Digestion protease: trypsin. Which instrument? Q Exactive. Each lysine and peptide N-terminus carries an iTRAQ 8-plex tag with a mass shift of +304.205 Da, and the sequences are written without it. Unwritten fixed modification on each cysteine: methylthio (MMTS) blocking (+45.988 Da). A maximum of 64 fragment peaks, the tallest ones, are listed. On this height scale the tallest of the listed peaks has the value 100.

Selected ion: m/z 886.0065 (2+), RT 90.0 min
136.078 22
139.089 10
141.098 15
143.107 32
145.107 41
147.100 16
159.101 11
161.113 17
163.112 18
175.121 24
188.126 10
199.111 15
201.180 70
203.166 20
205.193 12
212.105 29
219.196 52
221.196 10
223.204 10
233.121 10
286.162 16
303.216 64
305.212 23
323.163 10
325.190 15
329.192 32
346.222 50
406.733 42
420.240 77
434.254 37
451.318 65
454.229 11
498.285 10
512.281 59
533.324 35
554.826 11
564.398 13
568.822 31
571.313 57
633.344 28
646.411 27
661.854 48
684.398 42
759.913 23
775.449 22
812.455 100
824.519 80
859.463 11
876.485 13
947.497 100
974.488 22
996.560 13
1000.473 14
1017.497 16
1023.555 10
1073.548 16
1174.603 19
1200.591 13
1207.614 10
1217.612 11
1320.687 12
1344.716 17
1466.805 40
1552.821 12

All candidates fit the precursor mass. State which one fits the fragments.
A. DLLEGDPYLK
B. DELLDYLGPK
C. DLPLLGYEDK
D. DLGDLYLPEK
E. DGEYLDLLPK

A, i.e. DLLEGDPYLK. Match counts for b and y ions: 11 for A, 5 for B, 5 for C, 4 for D and 3 for E.

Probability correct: 95%
Ions assigned: 947.497 [b6], 824.519 [y4], 420.240 [b1], 451.318 [y1], 533.324 [b2], 646.411 [b3], 305.212 [cleaved tag], 775.449 [b4], 136.078 [immonium Y], 564.398 [y2], 996.560 [y6], 1320.687 [b9], 1207.614 [b8]